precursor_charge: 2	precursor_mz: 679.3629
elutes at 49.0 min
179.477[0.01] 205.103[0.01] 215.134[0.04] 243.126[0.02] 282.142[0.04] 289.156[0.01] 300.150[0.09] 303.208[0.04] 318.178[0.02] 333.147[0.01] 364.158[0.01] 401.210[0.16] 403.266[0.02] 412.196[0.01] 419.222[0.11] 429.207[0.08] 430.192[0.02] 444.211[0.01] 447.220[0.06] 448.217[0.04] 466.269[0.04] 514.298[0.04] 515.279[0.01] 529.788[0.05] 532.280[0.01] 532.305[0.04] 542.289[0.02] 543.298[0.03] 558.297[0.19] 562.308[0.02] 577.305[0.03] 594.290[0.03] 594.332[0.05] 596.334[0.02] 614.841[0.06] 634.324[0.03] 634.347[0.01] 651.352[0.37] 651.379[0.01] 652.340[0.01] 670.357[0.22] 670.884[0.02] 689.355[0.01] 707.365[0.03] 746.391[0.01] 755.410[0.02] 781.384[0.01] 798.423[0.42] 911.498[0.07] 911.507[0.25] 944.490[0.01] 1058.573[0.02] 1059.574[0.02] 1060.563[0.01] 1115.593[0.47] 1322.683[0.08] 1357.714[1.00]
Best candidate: EIGFLFGQYKR
Est. probability: 0.99
Also possible: n/a
Mods: none
Molecular formula: C65H96N16O16
Mass error: -5.7 ppm
Cleavages seen: 9 of 10
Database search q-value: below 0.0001
Neutral mass: 1356.711 Da
Order not shown by the fragments: K10-R11
Peak annotations: a_2 = 215.134; b_3-H2O = 282.142; b_3 = 300.150; y_2 = 303.208; int. IGF = 318.178; a_4 = 419.222; b_4-H2O = 429.207; b_4 = 447.220; y_3 = 466.269; y_8++ = 529.788; b_5-H2O = 542.289; y_9++ = 558.297; y_4-NH3 = 577.305; y_4 = 594.332; y_10++ = 614.841; y_5-NH3 = 634.324; y_5 = 651.352; p-H2O++ = 670.357; b_6-H2O = 689.355; b_6 = 707.365; b_7-H2O = 746.391; y_6-NH3 = 781.384; y_6 = 798.423; y_7 = 911.507; y_8 = 1058.573; y_8 iso1 = 1059.574; y_9 = 1115.593; p = 1357.714

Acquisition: Digestion enzyme: trypsin.